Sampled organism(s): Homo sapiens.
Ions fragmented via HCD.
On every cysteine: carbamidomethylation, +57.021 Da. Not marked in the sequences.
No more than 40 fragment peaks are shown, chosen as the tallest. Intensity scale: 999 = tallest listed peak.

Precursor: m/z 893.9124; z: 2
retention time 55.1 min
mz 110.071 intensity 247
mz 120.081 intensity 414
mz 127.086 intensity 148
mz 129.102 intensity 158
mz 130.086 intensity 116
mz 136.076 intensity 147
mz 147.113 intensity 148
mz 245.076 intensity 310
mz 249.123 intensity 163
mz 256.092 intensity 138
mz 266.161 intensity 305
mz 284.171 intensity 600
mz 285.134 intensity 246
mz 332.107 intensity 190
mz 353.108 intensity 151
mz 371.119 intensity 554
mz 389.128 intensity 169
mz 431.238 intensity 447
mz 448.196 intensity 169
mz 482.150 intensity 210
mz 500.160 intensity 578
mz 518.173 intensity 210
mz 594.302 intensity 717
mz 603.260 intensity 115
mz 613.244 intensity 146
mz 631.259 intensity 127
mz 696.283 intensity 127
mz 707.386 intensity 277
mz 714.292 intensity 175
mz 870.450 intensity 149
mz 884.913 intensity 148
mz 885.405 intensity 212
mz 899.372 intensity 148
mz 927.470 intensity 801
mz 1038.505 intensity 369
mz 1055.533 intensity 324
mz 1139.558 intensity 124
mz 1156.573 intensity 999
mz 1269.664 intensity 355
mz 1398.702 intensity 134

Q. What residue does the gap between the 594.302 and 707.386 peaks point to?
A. The gap amounts to 113.084; the matching residue is leucine or isoleucine (L/I) at residue mass 113.084.

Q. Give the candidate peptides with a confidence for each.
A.
- EGSDELTQGYIYFHK [99%]

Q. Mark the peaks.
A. 110.07 immonium H; 120.08 immonium F; 129.10 y1-H2O+; 130.09 y1-NH3+; 136.08 immonium Y; 147.11 y1+; 245.08 DE internal; 256.09 b3-H2O+; 266.16 y2-H2O+; 284.17 y2+; 285.13 FH internal; 332.11 SDE internal; 371.12 b4-H2O+; 389.13 b4+; 431.24 y3+; 448.20 YFH internal; 500.16 b5-H2O+; 518.17 b5+; 594.30 y4+; 603.26 a6+; 613.24 b6-H2O+; 631.26 b6+; 707.39 y5+; 714.29 b7-H2O+; 870.45 y6+; 884.91 parent-H2O++; 885.41 parent-NH3++; 899.37 b9-H2O+; 927.47 y7+; 1038.51 y8-NH3+; 1055.53 y8+; 1139.56 y9-NH3+; 1156.57 y9+; 1269.66 y10+; 1398.70 y11+